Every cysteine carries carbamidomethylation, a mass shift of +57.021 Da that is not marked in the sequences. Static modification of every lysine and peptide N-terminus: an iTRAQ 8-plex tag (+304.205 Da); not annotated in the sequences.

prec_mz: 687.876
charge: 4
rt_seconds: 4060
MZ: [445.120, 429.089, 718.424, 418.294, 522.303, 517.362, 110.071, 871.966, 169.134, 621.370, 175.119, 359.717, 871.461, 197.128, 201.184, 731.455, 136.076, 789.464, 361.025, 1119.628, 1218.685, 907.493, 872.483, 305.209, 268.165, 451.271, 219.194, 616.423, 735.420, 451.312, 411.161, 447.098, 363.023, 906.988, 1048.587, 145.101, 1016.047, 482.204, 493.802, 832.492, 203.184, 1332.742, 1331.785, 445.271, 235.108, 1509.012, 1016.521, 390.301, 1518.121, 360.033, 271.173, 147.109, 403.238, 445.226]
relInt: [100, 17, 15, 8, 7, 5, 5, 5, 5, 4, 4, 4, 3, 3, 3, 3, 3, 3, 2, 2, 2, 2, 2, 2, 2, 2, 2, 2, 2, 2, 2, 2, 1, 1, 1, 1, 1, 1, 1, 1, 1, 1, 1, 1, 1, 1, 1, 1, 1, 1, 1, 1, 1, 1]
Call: IVVDTSEAVIHSADAFAPVAYLR (prob. 99%)
Mods: only the fixed ones
Monoisotopic mass: 2747.4801 Da
Matched intensity: 37%
Bond coverage: 17 of 22
Neutral mass: 2747.475 Da
Order not fixed by the main ion series: S6-E7, H11-D14, Y21-L22
Peak assignments: {"imm. H": 110.071, "imm. Y": 136.076, "y1": 175.119, "int APV": 268.165, "y2-NH3": 271.173, "tag ion": 305.209, "y6^2": 359.717, "a1": 390.301, "int HSAD": 411.161, "b1": 418.294, "y3": 451.271, "b2": 517.362, "y4": 522.303, "b3": 616.423, "y5": 621.370, "y6": 718.424, "b4": 731.455, "y7": 789.464, "b5": 832.492, "b14^2": 871.461, "b14^2 iso1": 871.966, "b15^2": 906.988, "b15^2 iso1": 907.493, "b17^2": 1016.047, "b7": 1048.587, "b8": 1119.628, "b9": 1218.685, "b10": 1331.785}

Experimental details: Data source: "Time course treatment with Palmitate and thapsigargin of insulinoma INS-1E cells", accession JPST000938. The sample material stems from Rattus rattus. Experimental condition: material: INS-1E insulinoma cells; strain: INS-1E. The proteins had been digested by trypsin. Fragmentation by HCD; spectra measured on LTQ Orbitrap Velos.